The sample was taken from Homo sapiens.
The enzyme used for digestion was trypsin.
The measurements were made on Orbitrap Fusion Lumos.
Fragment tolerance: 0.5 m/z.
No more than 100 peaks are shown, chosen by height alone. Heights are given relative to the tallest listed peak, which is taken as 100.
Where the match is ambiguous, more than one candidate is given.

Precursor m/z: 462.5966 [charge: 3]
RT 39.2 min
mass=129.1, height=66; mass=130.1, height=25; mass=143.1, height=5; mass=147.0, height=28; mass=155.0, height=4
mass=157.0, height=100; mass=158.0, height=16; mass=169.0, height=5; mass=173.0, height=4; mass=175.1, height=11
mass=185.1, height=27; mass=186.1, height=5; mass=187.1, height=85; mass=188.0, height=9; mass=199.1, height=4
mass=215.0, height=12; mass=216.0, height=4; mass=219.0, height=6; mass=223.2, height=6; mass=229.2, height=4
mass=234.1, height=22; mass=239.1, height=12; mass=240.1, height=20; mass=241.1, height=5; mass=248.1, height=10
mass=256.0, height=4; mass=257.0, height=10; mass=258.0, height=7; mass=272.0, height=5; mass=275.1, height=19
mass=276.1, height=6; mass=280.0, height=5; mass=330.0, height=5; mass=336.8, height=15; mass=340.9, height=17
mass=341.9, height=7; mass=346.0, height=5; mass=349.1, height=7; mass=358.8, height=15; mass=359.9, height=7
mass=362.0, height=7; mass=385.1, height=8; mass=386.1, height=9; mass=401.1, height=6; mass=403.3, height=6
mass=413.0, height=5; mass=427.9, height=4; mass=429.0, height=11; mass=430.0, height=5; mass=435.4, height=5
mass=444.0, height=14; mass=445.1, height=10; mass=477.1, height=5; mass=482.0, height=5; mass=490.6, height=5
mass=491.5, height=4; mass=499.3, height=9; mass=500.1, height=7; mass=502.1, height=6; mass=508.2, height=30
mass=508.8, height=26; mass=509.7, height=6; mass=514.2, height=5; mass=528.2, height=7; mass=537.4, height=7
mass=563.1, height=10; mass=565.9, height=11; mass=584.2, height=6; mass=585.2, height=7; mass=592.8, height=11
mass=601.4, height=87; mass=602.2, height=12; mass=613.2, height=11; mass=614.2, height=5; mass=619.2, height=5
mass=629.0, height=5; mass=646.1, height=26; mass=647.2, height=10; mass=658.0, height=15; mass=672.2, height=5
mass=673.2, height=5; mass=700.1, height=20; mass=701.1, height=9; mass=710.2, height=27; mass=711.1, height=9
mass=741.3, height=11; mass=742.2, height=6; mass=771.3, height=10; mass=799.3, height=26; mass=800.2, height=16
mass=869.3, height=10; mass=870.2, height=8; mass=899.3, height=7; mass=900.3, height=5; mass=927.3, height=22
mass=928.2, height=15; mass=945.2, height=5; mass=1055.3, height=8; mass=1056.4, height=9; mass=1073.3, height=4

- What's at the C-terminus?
  Lysine, symbol K.

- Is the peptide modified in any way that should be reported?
  No, none to report.

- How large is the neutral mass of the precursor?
  Evaluating 3 × (m/z − 1.00728) gives 1384.768 Da.

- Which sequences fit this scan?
  KQISEQLNALNK
Confidence in the match: 0.90
Alternative assignments: none

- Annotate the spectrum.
  129.1 [y1-H2O or b2++], 147.0 [y1], 239.1 [b2-H2O], 240.1 [b2-NH3], 257.0 [b2], 336.8 [y6++], 508.8 [y9++]

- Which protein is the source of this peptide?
  Microtubule-actin cross-linking factor 1, isoforms 1/2/3/4/5 (MACF1, Q9UPN3), residues 1505 to 1516.

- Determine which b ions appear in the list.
  b2.

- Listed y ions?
  y1, y6 and y9.

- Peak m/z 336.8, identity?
  m/z 336.8 is identified as y6++, representing the last 6 residues (LNALNK), charge 2+.